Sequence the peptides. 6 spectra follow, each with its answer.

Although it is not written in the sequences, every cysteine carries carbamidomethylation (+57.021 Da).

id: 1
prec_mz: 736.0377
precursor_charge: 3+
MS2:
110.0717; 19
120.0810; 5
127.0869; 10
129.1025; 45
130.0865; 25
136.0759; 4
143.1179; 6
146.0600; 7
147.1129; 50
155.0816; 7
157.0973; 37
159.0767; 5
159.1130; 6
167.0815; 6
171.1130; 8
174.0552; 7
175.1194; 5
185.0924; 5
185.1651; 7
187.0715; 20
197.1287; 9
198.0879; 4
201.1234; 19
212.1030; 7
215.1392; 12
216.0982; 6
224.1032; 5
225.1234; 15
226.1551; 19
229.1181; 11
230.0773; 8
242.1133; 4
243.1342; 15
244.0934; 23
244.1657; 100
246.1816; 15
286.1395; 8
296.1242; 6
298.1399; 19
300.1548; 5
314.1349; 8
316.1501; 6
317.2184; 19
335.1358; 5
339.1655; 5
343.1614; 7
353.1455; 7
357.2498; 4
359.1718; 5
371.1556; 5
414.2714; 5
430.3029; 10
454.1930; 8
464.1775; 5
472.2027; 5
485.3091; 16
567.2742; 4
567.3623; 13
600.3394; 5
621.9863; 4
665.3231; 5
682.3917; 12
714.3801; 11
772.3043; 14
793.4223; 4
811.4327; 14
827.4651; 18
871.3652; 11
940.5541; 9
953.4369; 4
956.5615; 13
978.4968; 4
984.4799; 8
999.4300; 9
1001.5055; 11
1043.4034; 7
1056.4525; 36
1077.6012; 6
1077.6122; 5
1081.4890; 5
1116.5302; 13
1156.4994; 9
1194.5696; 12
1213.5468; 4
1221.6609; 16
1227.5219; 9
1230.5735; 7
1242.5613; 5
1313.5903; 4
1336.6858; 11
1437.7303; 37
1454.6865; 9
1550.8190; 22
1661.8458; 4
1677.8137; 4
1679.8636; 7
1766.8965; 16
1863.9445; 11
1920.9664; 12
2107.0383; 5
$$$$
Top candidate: VGEGPSEITDGSHLLNDAGLPK 99%
Calculated monoisotopic mass: 2205.0913 Da | Precursor error: -0.0 ppm | Cleavages seen: 20 of 21 | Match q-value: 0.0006 | Protein match: Diphosphomevalonate decarboxylase (SFRICE_014998, A0A2H1W8I6) | Protein positions: 363-384
Assignments: 147.1129 y(1), 244.1657 y(2), 357.2498 y(3), 414.2714 y(4), 485.3091 y(5), 600.3394 y(6), 714.3801 y(7), 827.4651 y(8), 940.5541 y(9), 1077.6012 y(10), 1221.6609 y(12), 1336.6858 y(13), 1437.7303 y(14), 1550.8190 y(15), 1679.8636 y(16), 1766.8965 y(17), 1863.9445 y(18), 1920.9664 y(19), 2107.0383 y(21), 157.0973 b(2), 286.1395 b(3), 343.1614 b(4), 130.0865 y(1)-NH3, 226.1551 y(2)-H2O, 1661.8458 y(16)-H2O, 129.1025 a(2), 127.0869 internal GP-CO, 143.1179 internal GL-CO, 155.0816 internal GP, 159.0767 internal GE-CO, 167.0815 internal PS-H2O, 171.1130 internal GL, 185.0924 internal PS, 187.0715 internal GE, 197.1287 internal IT-H2O, 215.1392 internal IT, 224.1032 internal GPS-H2O, 225.1234 internal EI-H2O, 230.0773 internal ND, 242.1133 internal GPS, 243.1342 internal EI, 244.0934 internal GEG, 296.1242 internal PSE-H2O, 314.1349 internal PSE, 371.1556 internal EGPS, 110.0717 immonium H

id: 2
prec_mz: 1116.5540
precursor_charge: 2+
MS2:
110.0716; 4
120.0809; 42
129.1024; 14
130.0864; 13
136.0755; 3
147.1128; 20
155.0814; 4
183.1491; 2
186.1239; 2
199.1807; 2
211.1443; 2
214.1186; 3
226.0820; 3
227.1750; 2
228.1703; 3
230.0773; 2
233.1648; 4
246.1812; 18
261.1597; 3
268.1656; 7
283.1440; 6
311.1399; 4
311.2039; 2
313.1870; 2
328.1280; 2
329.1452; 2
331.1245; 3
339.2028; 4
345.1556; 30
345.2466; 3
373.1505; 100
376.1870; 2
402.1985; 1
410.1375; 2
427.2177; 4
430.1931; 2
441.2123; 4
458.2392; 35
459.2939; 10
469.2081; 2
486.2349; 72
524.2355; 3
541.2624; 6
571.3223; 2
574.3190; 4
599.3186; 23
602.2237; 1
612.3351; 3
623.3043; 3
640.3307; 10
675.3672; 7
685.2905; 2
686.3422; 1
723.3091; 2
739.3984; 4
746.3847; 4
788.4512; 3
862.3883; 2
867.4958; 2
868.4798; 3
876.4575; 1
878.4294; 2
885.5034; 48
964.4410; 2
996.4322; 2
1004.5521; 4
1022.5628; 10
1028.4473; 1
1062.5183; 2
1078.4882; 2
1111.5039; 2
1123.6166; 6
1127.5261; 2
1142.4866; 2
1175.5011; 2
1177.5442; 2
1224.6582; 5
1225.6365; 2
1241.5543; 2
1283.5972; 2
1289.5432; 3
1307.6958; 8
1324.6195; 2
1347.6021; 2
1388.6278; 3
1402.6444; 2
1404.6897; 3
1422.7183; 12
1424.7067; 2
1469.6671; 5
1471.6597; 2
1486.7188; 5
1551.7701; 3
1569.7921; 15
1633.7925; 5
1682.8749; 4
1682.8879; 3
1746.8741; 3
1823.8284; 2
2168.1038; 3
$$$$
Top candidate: [Gln->pyro-Glu]-QNFLLFDM[Oxidation]TTHPLTDNVVK 99%
Calculated monoisotopic mass: 2231.0933 Da | Precursor error: +0.1 ppm | Cleavages seen: 16 of 18 | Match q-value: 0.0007
Assignments: 147.1128 y(1), 246.1812 y(2), 345.2466 y(3), 459.2939 y(4), 574.3190 y(5), 675.3672 y(6), 788.4512 y(7), 885.5034 y(8), 1022.5628 y(9), 1123.6166 y(10), 1224.6582 y(11), 1486.7188 y(13), 1633.7925 y(14), 1746.8741 y(15), 226.0820 b(2), 373.1505 b(3), 486.2349 b(4), 599.3186 b(5), 746.3847 b(6), 1347.6021 b(11), 129.1024 y(1)-H2O, 130.0864 y(1)-NH3, 228.1703 y(2)-H2O, 867.4958 y(8)-H2O, 868.4798 y(8)-NH3, 1004.5521 y(9)-H2O, 1307.6958 y(12)-CH4SO, 1422.7183 y(13)-CH4SO, 1569.7921 y(14)-CH4SO, 1682.8749 y(15)-CH4SO, 469.2081 b(4)-NH3, 1283.5972 b(11)-CH4SO, 345.1556 a(3), 458.2392 a(4), 571.3223 a(5), 183.1491 internal PL-CO, 186.1239 internal NV-CO, 199.1807 internal LL-CO, 211.1443 internal PL, 214.1186 internal NV, 227.1750 internal LL, 230.0773 internal DN, 233.1648 internal FL-CO, 261.1597 internal FL, 313.1870 internal NVV, 329.1452 internal DNV, 331.1245 internal TDN, 376.1870 internal LFD, 410.1375 internal FDM[Oxidation], 427.2177 internal PLTD, 430.1931 internal TDNV, 541.2624 internal PLTDN, 640.3307 internal PLTDNV, 110.0716 immonium H, 120.0809 immonium F

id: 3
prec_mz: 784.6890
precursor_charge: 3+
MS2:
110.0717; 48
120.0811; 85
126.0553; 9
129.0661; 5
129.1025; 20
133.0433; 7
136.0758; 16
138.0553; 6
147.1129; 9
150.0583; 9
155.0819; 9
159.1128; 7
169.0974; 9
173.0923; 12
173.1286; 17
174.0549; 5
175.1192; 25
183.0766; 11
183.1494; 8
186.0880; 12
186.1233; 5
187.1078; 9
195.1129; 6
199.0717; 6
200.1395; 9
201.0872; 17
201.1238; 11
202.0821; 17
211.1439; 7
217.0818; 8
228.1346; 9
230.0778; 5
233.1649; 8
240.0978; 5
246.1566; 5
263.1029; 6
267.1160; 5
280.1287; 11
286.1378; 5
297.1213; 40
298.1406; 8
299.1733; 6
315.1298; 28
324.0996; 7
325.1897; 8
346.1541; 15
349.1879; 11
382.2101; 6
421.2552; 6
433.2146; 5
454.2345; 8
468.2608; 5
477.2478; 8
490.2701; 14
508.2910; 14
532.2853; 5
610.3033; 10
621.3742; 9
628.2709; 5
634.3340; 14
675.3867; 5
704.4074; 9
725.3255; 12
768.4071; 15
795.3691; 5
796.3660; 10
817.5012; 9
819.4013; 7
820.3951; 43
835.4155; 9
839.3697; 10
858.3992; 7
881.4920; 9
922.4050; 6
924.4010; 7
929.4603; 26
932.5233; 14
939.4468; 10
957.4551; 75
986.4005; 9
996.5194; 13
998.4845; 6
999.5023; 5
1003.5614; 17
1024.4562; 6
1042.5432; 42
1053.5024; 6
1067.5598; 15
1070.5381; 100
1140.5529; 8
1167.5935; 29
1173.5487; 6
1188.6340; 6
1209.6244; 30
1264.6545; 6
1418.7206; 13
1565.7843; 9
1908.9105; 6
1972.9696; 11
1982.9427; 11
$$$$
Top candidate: RPAPPDADHLPPPGFNDNM[Oxidation]FM 99%
Calculated monoisotopic mass: 2351.0463 Da | Precursor error: -0.5 ppm | Cleavages seen: 10 of 20 | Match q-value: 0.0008 | Protein match: Proteasome inhibitor PI31 subunit (LOC118282034, A0A2H1WYP4) | Protein positions: 261-281
Assignments: 150.0583 y(1), 634.3340 b(6), 820.3951 b(8), 957.4551 b(9), 1070.5381 b(10), 1167.5935 b(11), 1264.6545 b(12), 1418.7206 b(14), 1565.7843 b(15), 1908.9105 b(18), 939.4468 b(9)-H2O, 929.4603 a(9), 1042.5432 a(10), 349.1879 internal PPPG, 610.3033 internal PPPGFN, 628.2709 internal PPGFND, 110.0717 immonium H, 120.0811 immonium F

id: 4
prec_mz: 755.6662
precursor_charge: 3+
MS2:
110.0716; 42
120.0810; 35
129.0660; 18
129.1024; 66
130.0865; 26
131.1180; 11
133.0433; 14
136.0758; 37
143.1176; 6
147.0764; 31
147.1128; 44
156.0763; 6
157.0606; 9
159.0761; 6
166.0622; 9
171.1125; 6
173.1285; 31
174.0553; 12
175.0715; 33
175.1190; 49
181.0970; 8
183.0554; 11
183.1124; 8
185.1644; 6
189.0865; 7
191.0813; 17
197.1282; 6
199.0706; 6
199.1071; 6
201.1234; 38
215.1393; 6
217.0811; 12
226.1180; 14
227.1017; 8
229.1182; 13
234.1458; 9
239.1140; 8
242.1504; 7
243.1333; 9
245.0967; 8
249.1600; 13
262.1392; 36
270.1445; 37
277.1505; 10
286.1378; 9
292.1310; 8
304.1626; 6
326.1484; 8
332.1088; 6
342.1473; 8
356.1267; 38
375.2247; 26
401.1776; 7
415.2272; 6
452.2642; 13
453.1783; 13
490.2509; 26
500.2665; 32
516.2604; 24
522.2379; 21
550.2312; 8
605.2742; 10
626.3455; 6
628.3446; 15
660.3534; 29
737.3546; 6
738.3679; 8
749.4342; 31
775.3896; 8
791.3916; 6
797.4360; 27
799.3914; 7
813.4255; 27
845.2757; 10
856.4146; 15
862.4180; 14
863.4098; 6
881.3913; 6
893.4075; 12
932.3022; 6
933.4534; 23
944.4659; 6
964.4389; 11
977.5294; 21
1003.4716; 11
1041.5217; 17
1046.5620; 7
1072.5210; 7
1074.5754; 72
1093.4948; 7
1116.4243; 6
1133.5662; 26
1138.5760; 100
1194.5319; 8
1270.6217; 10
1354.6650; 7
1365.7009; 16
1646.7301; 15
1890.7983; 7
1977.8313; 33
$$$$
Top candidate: SSLSEDCDTHSLASDGIDLDK 99%
Calculated monoisotopic mass: 2263.9751 Da | Precursor error: +0.8 ppm | Cleavages seen: 14 of 20 | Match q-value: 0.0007
Assignments: 147.1128 y(1), 262.1392 y(2), 375.2247 y(3), 490.2509 y(4), 660.3534 y(6), 775.3896 y(7), 862.4180 y(8), 933.4534 y(9), 1133.5662 y(11), 1270.6217 y(12), 1646.7301 y(15), 881.3913 y(16)^2+, 1977.8313 y(18), 175.0715 b(2), 129.1024 y(1)-H2O, 130.0865 y(1)-NH3, 1354.6650 y(13)-NH3, 157.0606 b(2)-H2O, 270.1445 b(3)-H2O, 147.0764 a(2), 286.1378 internal DGI, 326.1484 internal THS, 332.1088 internal SED, 110.0716 immonium H, 133.0433 immonium C(cam)

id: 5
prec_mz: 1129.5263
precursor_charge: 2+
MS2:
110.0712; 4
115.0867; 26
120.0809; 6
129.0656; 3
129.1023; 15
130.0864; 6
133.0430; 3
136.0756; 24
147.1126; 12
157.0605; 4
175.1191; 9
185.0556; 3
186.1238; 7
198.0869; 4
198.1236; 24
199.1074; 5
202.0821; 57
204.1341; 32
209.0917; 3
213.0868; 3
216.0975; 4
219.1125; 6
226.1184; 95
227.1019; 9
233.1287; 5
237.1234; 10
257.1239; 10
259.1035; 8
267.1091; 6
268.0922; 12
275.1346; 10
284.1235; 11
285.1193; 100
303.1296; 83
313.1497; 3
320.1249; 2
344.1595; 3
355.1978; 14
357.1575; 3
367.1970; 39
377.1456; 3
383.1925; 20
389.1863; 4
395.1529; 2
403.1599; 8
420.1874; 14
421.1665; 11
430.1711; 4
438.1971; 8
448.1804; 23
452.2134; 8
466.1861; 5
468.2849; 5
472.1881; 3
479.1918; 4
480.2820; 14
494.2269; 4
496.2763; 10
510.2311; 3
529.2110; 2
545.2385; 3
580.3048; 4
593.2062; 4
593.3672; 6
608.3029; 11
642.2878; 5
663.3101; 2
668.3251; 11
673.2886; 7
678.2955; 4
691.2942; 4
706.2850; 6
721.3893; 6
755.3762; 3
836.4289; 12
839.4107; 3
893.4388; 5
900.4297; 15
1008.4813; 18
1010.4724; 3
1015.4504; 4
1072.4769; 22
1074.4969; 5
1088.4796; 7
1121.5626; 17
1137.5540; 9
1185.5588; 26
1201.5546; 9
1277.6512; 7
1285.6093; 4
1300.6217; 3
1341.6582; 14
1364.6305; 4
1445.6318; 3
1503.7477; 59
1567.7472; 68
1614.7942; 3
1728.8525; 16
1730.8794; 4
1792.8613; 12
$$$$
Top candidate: SNTYPQPEGVLGDCM[Oxidation]LLYGK 99%
Calculated monoisotopic mass: 2257.0395 Da | Precursor error: -0.6 ppm | Cleavages seen: 14 of 19 | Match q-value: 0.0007
Assignments: 147.1126 y(1), 204.1341 y(2), 367.1970 y(3), 480.2820 y(4), 593.3672 y(5), 900.4297 y(7), 1015.4504 y(8), 1072.4769 y(9), 1185.5588 y(10), 1341.6582 y(12), 1567.7472 y(14), 1792.8613 y(16), 202.0821 b(2), 303.1296 b(3), 129.1023 y(1)-H2O, 130.0864 y(1)-NH3, 186.1238 y(2)-H2O, 836.4289 y(7)-CH4SO, 1008.4813 y(9)-CH4SO, 1121.5626 y(10)-CH4SO, 1277.6512 y(12)-CH4SO, 1503.7477 y(14)-CH4SO, 839.4107 y(15)-H2O^2+, 1728.8525 y(16)-CH4SO, 185.0556 b(2)-NH3, 285.1193 b(3)-H2O, 448.1804 b(4)-H2O, 545.2385 b(5)-H2O, 673.2886 b(6)-H2O, 275.1346 a(3), 198.0869 internal NT-H2O, 198.1236 internal PQ-CO, 199.1074 internal PE-CO, 209.0917 internal PE-H2O, 216.0975 internal NT, 226.1184 internal PQ, 227.1019 internal PE, 284.1235 internal PEG, 383.1925 internal PEGV, 452.2134 internal PQPE, 496.2763 internal PEGVL, 608.3029 internal PQPEGV, 133.0430 immonium C(cam), 136.0756 immonium Y

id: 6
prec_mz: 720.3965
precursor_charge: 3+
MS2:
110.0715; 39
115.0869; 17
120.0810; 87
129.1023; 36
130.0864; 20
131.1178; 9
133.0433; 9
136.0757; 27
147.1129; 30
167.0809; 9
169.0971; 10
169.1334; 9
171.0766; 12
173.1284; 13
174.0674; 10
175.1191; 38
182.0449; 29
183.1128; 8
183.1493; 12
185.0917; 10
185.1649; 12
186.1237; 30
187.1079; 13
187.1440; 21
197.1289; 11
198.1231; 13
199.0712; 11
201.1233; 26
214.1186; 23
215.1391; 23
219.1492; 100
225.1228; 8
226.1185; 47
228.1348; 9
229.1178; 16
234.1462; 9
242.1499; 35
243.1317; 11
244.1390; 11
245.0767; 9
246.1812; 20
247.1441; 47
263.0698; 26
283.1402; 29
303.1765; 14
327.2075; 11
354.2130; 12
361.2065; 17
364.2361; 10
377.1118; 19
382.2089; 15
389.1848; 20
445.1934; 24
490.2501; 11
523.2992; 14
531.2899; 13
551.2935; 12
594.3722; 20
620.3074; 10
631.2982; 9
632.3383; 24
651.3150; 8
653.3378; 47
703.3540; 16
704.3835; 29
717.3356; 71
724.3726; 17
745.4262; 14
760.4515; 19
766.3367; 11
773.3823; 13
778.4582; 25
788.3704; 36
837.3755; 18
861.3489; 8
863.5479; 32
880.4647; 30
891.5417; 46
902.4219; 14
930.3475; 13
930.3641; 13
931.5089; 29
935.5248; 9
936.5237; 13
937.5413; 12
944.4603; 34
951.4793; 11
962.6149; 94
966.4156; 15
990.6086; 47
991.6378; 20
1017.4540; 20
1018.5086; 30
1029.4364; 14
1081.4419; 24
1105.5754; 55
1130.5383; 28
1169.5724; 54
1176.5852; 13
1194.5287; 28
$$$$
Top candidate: GLRPGIPSIVPQGVAPGM[Oxidation]GPSR 90%
Calculated monoisotopic mass: 2158.1681 Da | Precursor error: -0.2 ppm | Cleavages seen: 8 of 21 | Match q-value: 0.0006
Assignments: 175.1191 y(1), 717.3356 y(7), 788.3704 y(8), 944.4603 y(10), 1169.5724 y(12), 594.3722 b(6), 778.4582 b(8), 891.5417 b(9), 990.6086 b(10), 244.1390 y(2)-H2O, 653.3378 y(7)-CH4SO, 724.3726 y(8)-CH4SO, 880.4647 y(10)-CH4SO, 1105.5754 y(12)-CH4SO, 760.4515 b(8)-H2O, 863.5479 a(9), 962.6149 a(10)

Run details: Organisms in this study: Spodoptera frugiperda and Trichoplusia ni. Enzyme used for proteolysis: trypsin. Where isotope peaks gave a fragment's charge, it was converted to its singly charged m/z.